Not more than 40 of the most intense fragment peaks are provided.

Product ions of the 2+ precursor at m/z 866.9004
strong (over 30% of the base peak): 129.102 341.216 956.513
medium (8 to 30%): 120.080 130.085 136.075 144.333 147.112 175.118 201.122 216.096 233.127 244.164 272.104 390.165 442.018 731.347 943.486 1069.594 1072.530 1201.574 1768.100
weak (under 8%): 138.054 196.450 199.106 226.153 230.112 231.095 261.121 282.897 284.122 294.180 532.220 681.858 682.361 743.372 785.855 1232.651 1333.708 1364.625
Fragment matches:
m/z 147.112: y1 +K
m/z 244.164: y2 +P
m/z 341.216: y3 +P
m/z 743.372: y7
m/z 943.486: y9 +SL
m/z 1072.530: y10 +E
m/z 1201.574: y11 +E
m/z 1364.625: y12 +Y
m/z 731.347: y13^2 +P
m/z 272.104: b2 +C(+39.99)K
m/z 532.220: b4 +PY
m/z 129.102: y1-H2O
m/z 130.085: y1-NH3
m/z 226.153: y2-H2O
m/z 201.122: internal SL
m/z 233.127: internal PY-CO
m/z 261.121: internal PY
m/z 390.165: internal PYE
m/z 136.075: imm Y
Interpretation: C(+39.99)KPYEESLMAAEPPK 75%; else anything else 25%
Precursor neutral mass: 1731.786 Da

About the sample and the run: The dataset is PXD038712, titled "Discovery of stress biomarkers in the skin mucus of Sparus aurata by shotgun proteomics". Origin (species): Sparus aurata. Sample conditions: material: skin mucus; treatment: hypoxia. Enzymatic digestion was performed using trypsin. Instrument for these spectra: Q Exactive.